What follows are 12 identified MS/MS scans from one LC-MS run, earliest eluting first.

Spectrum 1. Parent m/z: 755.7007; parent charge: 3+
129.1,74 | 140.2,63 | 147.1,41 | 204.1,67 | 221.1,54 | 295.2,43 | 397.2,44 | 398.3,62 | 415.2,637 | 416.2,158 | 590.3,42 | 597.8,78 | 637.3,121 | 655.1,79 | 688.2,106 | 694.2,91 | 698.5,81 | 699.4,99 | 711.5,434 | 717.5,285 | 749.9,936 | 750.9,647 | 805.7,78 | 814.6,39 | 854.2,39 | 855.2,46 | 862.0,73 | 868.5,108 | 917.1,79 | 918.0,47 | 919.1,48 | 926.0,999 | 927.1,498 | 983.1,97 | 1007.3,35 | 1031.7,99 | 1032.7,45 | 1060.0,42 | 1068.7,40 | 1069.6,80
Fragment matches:
147.1	y1 +K
204.1	y2 +G
415.2	y4 +PN
919.1	y16 2+
983.1	y17 2+ +Q
694.2	y18 3+ +D
868.5	b15 2+
926.0	b16 2+ +D
129.1	y1-H2O
397.2	y4-H2O
917.1	b16-H2O 2+
688.2	b18 3+ or y18-H2O 3+
1031.7	b18 2+ or y18-H2O 2+
749.9	p-H2O 3+
416.2	y4 M+1
Peptide call: KGDQELHGDQTRIQEDPNGK
Match confidence: fairly confident, 90%
Lower-ranked matches: none in contention
Error: +0.9 ppm | Bonds covered: 7 of 19 | Source protein: Cell adhesion molecule 3 (Cadm3, Q99N28) | Protein positions: 165-184 | Organism: Mus musculus | Observed mass: 2264.080 Da

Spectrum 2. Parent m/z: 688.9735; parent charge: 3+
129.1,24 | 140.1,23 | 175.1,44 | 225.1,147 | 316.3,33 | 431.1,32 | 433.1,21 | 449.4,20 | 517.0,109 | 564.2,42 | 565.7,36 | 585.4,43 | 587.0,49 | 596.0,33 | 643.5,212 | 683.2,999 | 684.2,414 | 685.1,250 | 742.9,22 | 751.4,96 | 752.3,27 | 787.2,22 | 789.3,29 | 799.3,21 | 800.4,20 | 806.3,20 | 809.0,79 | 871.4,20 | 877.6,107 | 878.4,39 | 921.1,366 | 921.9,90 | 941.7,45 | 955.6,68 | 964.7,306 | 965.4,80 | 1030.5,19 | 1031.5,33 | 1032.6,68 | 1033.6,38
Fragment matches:
175.1	y1 +R
316.3	y5 2+
751.4	y12 2+
809.0	y13 2+ +D
877.6	y14 2+ +H
921.1	y15 2+ +S
964.7	y16 2+ +S
643.5	y16 3+
225.1	b2 +HS
564.2	b5 +SHD
1032.6	b9
517.0	b9 2+
955.6	y16-H2O 2+
431.1	b4-H2O
683.2	p-H2O 3+
Peptide call: HSSHDMLSHSWEGNRER
Match confidence: confident, 99%
Lower-ranked matches: none in contention
Error: +0.3 ppm | Bonds covered: 8 of 16 | Source protein: Tight junction protein 2 (Tjp2, Q9Z0U1) | Protein positions: 138-154 | Organism: Mus musculus | Observed mass: 2063.899 Da

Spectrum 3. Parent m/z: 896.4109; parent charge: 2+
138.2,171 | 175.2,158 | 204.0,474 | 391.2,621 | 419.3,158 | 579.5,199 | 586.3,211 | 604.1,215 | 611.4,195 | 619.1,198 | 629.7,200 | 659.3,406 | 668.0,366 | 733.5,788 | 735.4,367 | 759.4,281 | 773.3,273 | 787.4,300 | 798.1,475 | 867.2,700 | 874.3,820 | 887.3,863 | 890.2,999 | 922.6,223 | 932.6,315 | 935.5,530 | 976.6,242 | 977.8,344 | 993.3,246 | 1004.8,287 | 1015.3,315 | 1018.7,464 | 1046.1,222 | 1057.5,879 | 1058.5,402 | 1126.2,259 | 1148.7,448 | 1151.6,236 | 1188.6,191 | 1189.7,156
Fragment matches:
204.0	y2 +GK
419.3	y5 +GSA
1057.5	y11
1188.6	y12 +M
659.3	y13 2+ +K
604.1	b6
735.4	b7 +M
759.4	b15 2+
586.3	b6-H2O or y7-NH3
887.3	p-H2O 2+
1058.5	y11 M+1
1189.7	y12 M+1
Peptide call: ADSSDKMPNDQALGSAGK
Match confidence: fairly confident, 90%
Lower-ranked matches: none in contention
Error: -1.8 ppm | Bonds covered: 6 of 17 | Source protein: Neogenin (Neo1, P97798) | Protein positions: 1085-1102 | Organism: Mus musculus | Observed mass: 1790.807 Da

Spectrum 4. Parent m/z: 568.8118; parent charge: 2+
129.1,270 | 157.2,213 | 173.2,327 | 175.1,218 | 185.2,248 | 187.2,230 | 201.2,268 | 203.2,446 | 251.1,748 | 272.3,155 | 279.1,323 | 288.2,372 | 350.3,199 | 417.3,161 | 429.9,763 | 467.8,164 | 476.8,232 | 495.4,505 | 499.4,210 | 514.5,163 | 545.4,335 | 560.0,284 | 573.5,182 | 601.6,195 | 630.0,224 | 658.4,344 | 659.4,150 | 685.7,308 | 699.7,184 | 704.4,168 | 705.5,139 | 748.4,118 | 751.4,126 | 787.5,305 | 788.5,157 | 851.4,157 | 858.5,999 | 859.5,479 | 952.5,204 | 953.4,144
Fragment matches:
175.1	y1 +R
288.2	y2 +L
417.3	y3 +E
545.4	y4 +K
658.4	y5 +L
787.5	y6 +E
858.5	y7 +A
429.9	y7 2+
495.4	y8 2+ +M
279.1	b2 +FM
350.3	b3 +A
157.2	y1-H2O
251.1	a2
560.0	p-H2O 2+
659.4	y5 M+1
788.5	y6 M+1
859.5	y7 M+1
Peptide call: FMAELKELR
Match confidence: confident, 99%
Lower-ranked matches: none in contention
Error: +2.7 ppm | Bonds covered: 8 of 8 | Source protein: Protein furry homolog (Fry, E9Q8I9) | Protein positions: 247-255 | Organism: Mus musculus | Observed mass: 1135.609 Da

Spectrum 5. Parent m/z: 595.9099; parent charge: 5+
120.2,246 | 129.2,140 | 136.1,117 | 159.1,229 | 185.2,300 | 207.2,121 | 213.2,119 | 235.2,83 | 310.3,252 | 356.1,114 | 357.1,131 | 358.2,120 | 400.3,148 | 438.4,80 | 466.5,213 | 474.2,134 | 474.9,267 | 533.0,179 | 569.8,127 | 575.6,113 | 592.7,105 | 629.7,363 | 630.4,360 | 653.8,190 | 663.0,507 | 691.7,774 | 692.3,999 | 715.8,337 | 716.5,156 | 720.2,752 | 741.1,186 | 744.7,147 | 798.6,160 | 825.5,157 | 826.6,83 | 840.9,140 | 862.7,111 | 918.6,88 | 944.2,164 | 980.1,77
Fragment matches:
400.3	y3 +PQR
798.6	y14 2+
533.0	y14 3+
862.7	y15 2+ +Q
575.6	y15 3+
944.2	y16 2+ +Y
629.7	y16 3+
663.0	y17 3+ +V
840.9	y22 3+
213.2	b2 +VL
310.3	b3-H2O
438.4	b4-H2O
185.2	a2
691.7	y12 2+ or y18 3+
592.7	p-H2O 5+
120.2	F immonium
136.1	Y immonium
Peptide call: VLDKDANFSVYQVDKELSTASHKPQR
Match confidence: fairly confident, 90%
Lower-ranked matches: none in contention
Error: -0.6 ppm | Bonds covered: 7 of 25 | Source protein: PH and SEC7 domain-containing protein 3 (Psd3, Q2PFD7) | Protein positions: 151-176 | Organism: Mus musculus | Observed mass: 2974.513 Da

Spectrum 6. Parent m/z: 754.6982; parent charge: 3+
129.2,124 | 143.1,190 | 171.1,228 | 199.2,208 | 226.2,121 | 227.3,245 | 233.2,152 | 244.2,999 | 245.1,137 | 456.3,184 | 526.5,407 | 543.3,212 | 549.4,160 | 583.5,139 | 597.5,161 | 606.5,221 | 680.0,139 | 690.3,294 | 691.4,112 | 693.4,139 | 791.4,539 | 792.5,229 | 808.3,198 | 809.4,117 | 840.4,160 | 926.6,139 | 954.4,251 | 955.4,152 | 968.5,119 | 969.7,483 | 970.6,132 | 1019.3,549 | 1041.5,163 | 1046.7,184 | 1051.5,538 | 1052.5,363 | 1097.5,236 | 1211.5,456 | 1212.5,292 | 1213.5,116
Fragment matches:
244.2	y2 +PK
456.3	y4 +PD
543.3	y5 +S
690.3	y6 +F
791.4	y7 +T
954.4	y8 +Y
1051.5	y9 +P
526.5	y9 2+
583.5	y10 2+ +N
1046.7	y18 2+
171.1	b2 +VA
693.4	b7
840.4	b8 +F
968.5	b9 +Q
1097.5	b10 +E
549.4	b10 2+
1211.5	b11 +N
606.5	b11 2+
129.2	y1-H2O
226.2	y2-H2O
597.5	b11-H2O 2+
143.1	a2
691.4	y6 M+1
792.5	y7 M+1
955.4	y8 M+1
1052.5	y9 M+1
1212.5	b11 M+1
Peptide call: VASQVHAFQENPYTFSPDPK
Match confidence: confident, 99%
Lower-ranked matches: none in contention
Error: -1.1 ppm | Bonds covered: 12 of 19 | Source protein: Kinase non-catalytic C-lobe domain-containing protein 1 (Kndc1, Q0KK55) | Protein positions: 1671-1690 | Organism: Mus musculus | Observed mass: 2261.073 Da

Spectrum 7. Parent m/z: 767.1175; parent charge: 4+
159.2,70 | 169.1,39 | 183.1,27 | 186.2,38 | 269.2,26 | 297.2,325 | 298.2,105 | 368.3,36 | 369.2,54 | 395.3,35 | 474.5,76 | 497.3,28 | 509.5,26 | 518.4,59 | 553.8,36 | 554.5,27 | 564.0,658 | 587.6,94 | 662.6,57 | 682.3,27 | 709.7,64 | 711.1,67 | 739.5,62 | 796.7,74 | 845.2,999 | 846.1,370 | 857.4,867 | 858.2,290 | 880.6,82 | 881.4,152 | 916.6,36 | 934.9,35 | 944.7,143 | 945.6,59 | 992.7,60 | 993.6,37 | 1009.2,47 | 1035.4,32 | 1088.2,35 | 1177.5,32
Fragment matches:
662.6	y12 2+
711.1	y13 2+ +P
739.5	y14 2+ +G
796.7	y16 2+ +GG
845.2	y17 2+ +P
564.0	y17 3+
880.6	y18 2+ +A
587.6	y18 3+
944.7	y20 2+ +GA
1009.2	y21 2+ +E
1088.2	y23 2+ +GT
857.4	y27 3+
369.2	b4
497.3	b5 +Q
183.1	b2-H2O
Peptide call: [Acetyl]-SAPAQPPAEGTEGAAPGGGPPGPPPNMTSNRR
Match confidence: fairly confident, 90%
Lower-ranked matches: none in contention
Error: -0.4 ppm | Bonds covered: 11 of 31 | Source protein: Vesicle-associated membrane protein 1 (Vamp1, Q62442) | Protein positions: 2-33 | Organism: Mus musculus | Observed mass: 3064.441 Da

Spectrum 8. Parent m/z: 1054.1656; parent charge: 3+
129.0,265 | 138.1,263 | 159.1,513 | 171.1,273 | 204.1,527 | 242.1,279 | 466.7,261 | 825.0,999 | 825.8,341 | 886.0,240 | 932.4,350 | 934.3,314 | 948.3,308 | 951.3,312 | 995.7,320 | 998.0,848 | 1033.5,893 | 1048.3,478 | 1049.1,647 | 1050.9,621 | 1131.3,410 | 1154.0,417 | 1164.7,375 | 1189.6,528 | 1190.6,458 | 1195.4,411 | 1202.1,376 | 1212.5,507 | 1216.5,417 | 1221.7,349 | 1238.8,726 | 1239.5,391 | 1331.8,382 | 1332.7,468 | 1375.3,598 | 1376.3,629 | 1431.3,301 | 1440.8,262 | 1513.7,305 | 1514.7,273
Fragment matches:
932.4	y8
466.7	y8 2+
825.0	y15 2+
1238.8	y22 2+
1331.8	y23 2+ +W
1375.3	y24 2+ +S
171.1	b2 +AV
948.3	b17 2+
1048.3	p-H2O 3+
159.1	W immonium
Peptide call: AVLQSWTDNERLVPNDGADFPEHSSYGR
Match confidence: fairly confident, 90%
Lower-ranked matches: none in contention
Error: +3.3 ppm | Bonds covered: 7 of 27 | Source protein: 5-azacytidine-induced protein 2 (Azi2, Q9QYP6) | Protein positions: 327-354 | Organism: Mus musculus | Observed mass: 3159.475 Da

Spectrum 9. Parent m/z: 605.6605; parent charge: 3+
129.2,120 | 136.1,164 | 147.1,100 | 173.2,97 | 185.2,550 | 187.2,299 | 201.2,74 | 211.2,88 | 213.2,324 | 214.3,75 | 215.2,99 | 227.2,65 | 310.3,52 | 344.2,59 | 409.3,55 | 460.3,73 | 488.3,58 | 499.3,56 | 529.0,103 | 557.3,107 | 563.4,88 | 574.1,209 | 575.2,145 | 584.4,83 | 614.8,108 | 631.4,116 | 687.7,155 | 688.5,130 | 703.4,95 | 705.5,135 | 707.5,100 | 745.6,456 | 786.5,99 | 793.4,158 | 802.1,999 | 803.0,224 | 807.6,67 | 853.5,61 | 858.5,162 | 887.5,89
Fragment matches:
147.1	y1 +K
460.3	y4 +NQA
703.4	y6 +KD
887.5	y8 +AI
574.1	y10 2+ +MQ
631.4	y11 2+ +D
687.7	y12 2+ +L
745.6	y13 2+ +D
802.1	y14 2+ +L
858.5	y15 2+ +L
213.2	b2 +VL
129.2	y1-H2O
201.2	y2-NH3
499.3	y9-H2O 2+
185.2	a2
557.3	y5-H2O or b10 2+
Peptide call: VLLDLDMQAIKDNQAK
Match confidence: confident, 99%
Lower-ranked matches: none in contention
Error: -0.6 ppm | Bonds covered: 10 of 15 | Source protein: Cholesterol transporter ABCA5 (Abca5, Q8K448) | Protein positions: 598-613 | Organism: Mus musculus | Observed mass: 1813.960 Da

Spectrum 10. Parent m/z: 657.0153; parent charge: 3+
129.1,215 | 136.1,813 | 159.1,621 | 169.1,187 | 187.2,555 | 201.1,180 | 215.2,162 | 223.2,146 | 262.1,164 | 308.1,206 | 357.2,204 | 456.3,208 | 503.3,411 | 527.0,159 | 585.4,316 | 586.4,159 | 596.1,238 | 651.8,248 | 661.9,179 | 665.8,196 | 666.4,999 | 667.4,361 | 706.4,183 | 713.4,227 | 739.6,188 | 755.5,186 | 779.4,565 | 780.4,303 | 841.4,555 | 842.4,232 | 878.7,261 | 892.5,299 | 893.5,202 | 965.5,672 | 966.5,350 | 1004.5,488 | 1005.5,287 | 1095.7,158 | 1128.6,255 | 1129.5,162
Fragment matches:
262.1	y2 +SR
503.3	y4 +QL
666.4	y5 +Y
779.4	y6 +L
965.5	y7 +W
1128.6	y8 +Y
456.3	b4
585.4	b5 +E
713.4	b6 +Q
841.4	b7 +Q
1004.5	b8 +Y
596.1	b9 2+ +W
129.1	a1
357.2	b6 2+ or y3-H2O
136.1	Y immonium
159.1	W immonium
586.4	b5 M+1
667.4	y5 M+1
780.4	y6 M+1
842.4	b7 M+1
966.5	y7 M+1
1005.5	b8 M+1
1129.5	y8 M+1
Peptide call: RVSLEQQYWLYQLSR
Match confidence: confident, 99%
Lower-ranked matches: none in contention
Error: +1.2 ppm | Bonds covered: 9 of 14 | Source protein: Spectrin beta chain (Sptbn4, Q8VIE5) | Protein positions: 1716-1730 | Organism: Mus musculus | Observed mass: 1968.024 Da

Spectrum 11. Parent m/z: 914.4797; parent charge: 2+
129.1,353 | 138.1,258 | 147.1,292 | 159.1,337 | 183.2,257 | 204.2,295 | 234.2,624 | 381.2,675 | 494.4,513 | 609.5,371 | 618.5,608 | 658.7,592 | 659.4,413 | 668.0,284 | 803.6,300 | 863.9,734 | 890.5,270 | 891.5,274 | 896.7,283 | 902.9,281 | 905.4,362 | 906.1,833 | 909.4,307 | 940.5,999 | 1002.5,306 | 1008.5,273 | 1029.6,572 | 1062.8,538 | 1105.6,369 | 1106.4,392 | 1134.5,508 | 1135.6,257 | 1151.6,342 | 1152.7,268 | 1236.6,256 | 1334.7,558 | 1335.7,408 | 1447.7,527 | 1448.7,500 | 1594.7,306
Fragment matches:
147.1	y1 +K
234.2	y2 +S
381.2	y3 +F
494.4	y4 +L
890.5	b8
1134.5	b10 +ED
618.5	b11 2+ +T
1334.7	b12 +V
668.0	b12 2+
1447.7	b13 +L
1594.7	b14 +F
1002.5	b9-NH3
129.1	a1
905.4	p-H2O 2+
1135.6	b10 M+1
1335.7	b12 M+1
1448.7	b13 M+1
Peptide call: RGELTAYVEDTVLFSK
Match confidence: fairly confident, 90%
Lower-ranked matches: none in contention
Error: +1.9 ppm | Bonds covered: 7 of 15 | Source protein: Rho guanine nucleotide exchange factor 26 (Arhgef26, D3YYY8) | Protein positions: 657-672 | Organism: Mus musculus | Observed mass: 1826.945 Da

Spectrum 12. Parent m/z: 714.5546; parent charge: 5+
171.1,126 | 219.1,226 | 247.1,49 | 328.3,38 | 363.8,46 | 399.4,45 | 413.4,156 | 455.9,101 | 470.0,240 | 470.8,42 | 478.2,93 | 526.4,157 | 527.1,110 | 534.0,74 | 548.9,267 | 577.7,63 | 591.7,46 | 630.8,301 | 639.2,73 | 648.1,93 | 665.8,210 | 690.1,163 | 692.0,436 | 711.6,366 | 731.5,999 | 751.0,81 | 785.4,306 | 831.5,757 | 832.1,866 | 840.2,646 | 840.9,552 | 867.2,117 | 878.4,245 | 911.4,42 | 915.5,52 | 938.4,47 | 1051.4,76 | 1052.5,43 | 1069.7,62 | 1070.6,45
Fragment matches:
455.9	y8 2+
534.0	y9 2+ +R
648.1	y11 2+ +LD
911.4	y15 2+
731.5	y18 3+ +VRD
840.2	y21 3+ +PDD
915.5	y23 3+ +IL
247.1	b2 +DM
363.8	b6 2+
413.4	b7 2+ +V
938.4	b8 +I
470.0	b8 2+
1051.4	b9 +L
526.4	b9 2+
690.1	b12 2+ +PDD
1069.7	b18 2+
219.1	a2
1052.5	b9 M+1
Peptide call: DMGEHRVILPDDVRDFIEHLDRPPGSSYFR
Match confidence: fairly confident, 90%
Lower-ranked matches: none in contention
Error: +1.4 ppm | Bonds covered: 11 of 29 | Source protein: Rab-like protein 6 (Rabl6, Q5U3K5) | Protein positions: 179-208 | Organism: Mus musculus | Observed mass: 3567.737 Da

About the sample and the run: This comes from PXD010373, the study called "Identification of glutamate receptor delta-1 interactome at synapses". Sample: Mus musculus. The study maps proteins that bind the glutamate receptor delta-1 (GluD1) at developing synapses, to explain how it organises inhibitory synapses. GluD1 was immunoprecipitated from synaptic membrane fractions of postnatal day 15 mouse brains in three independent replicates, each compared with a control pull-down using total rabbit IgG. Experimental condition: strain: Swiss; material: brain synaptic membrane fraction; time: postnatal day 15; extract: immunoprecipitation, on-bead tryptic digest. Digestion of the proteins employed trypsin. For these measurements the instrument was Orbitrap Fusion Lumos and fragmentation was done by HCD. The fragment scans are low resolution (about ±0.5 m/z).